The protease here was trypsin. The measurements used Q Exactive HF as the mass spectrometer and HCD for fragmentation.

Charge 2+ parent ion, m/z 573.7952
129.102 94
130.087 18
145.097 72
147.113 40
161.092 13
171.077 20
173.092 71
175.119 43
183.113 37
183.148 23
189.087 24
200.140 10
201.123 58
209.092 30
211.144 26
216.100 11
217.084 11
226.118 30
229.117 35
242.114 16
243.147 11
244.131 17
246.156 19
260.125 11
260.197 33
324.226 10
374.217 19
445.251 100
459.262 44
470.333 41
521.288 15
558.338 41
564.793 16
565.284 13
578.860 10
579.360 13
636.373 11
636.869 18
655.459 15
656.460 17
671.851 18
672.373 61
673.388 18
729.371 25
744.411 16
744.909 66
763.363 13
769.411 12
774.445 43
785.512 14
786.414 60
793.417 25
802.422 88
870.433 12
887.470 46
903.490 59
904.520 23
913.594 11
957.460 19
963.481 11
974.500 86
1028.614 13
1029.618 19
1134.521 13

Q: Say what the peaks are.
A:
| m/z | ion |
|---|---|
| 445.251 | y4 |
| 974.500 | y9 |
| 145.097 | a2 |
| 173.092 | b2 |
| 672.373 | y6 |
| 786.414 | y7 |
| 887.470 | y8 |
| 175.119 | y1 |
| 558.338 | y5 |
| 246.156 | y2 |
| 374.217 | y3 |
| 564.793 | parent-H2O 2+ |
| 242.114 | b3-H2O |
| 565.284 | parent-NH3 2+ |
| 260.125 | b3 |

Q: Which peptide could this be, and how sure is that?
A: TASTNNIAQAR
Certainty: 0.99

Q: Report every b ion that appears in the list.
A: b2 and b3.